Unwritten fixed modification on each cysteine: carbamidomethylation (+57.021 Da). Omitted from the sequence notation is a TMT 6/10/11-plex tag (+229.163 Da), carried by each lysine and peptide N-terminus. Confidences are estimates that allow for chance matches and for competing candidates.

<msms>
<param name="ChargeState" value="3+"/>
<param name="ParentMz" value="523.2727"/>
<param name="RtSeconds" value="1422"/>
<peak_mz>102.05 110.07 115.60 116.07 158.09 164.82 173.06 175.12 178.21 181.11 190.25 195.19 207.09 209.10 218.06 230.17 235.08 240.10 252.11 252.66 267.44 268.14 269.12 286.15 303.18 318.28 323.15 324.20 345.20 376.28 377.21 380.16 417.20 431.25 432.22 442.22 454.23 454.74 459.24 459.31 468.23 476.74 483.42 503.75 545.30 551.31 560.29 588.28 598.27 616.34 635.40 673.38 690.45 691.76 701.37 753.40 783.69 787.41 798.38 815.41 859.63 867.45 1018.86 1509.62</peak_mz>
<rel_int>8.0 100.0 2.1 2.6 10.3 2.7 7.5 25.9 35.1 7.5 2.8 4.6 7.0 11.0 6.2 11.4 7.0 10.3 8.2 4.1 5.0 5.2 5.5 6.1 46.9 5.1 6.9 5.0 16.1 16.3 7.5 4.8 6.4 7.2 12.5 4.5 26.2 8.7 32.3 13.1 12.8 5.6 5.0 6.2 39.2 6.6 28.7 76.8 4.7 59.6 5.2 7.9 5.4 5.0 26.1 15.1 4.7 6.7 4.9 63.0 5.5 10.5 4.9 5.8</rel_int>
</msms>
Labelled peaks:
H immonium: 110.07
b3: 588.28
b5: 815.41
y5: 616.34
y2: 303.18
y4: 545.30
b2: 459.24
a3: 560.29
b4: 701.37
y1: 175.12
b1: 345.20
y6: 753.40
b6-NH3(2+): 468.23
y3: 432.22
whole tag: 230.17
int. HA: 209.10
y7: 867.45
y1-NH3: 158.09
int. NH: 252.11
E immonium: 102.05
a4: 673.38
int. HA-CO: 181.11
y6(2+): 377.21
a2: 431.25
int. NHA: 323.15
a5: 787.41
b7-NH3(2+): 503.75
y2-NH3: 286.15
b6(2+): 476.74
b5-NH3: 798.38
Peptide: DNELNHAIEQR (confidence 0.99)
Error: +0.6 ppm
Bond coverage: 10 of 10
From protein: Myopalladin (Mypn, Q5DTJ9)
Observed mass: 1566.796 Da
Residues the ladder does not order: none

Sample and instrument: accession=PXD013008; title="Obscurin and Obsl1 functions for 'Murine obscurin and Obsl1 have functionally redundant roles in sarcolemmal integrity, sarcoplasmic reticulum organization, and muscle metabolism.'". The sample was prepared from Mus musculus. Conditions of this sample: run type: fraction series; material: tibialis anterior muscle. Proteins were cut into peptides with trypsin. MS instrument: LTQ Orbitrap Elite | fragmentation: HCD.